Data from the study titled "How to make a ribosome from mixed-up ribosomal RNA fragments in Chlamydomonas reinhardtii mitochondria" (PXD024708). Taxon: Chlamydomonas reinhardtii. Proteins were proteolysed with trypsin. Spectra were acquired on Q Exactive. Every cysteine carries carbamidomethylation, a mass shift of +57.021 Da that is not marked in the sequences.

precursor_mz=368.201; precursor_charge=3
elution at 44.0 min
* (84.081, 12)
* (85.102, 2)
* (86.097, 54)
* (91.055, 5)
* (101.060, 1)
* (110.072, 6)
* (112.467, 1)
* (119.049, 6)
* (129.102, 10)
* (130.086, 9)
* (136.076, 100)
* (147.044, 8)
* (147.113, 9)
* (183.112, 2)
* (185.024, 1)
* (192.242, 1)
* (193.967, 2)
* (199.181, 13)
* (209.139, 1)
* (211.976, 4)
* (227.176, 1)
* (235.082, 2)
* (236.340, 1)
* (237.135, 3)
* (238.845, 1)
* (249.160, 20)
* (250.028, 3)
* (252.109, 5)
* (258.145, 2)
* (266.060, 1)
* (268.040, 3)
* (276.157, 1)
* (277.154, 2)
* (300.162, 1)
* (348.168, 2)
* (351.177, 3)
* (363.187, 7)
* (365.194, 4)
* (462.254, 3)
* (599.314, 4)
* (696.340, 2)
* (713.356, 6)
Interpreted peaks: {"84.081": "imm. K-NH3", "86.097": "imm. L/I", "110.072": "imm. H", "129.102": "y1-H2O", "130.086": "y1-NH3", "136.076": "imm. Y", "147.113": "y1", "199.181": "int(LI-CO)", "209.139": "int(HV-CO)", "227.176": "int(LI)", "237.135": "int(HV)", "249.160": "a2", "252.109": "int(NH)", "258.145": "y2-H2O", "276.157": "y2", "277.154": "b2", "300.162": "y5²⁺", "351.177": "int(NHV)", "363.187": "y3", "365.194": "int(INH)", "462.254": "y4", "599.314": "y5", "696.340": "y6-NH3", "713.356": "y6"}
Interpretation: YLINHVSEK
Reliability: near certain
Not ruled out: none found
Modifications: none
Chemical formula: C50H79N13O15
Calculated monoisotopic mass: 1101.5819 Da
Intensity explained: 86%
Bonds covered: 7 of 8
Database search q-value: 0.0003
Protein match: ATP synthase subunit alpha (atpA, Q96550)
Residues: 64-72
Organism: Chlamydomonas reinhardtii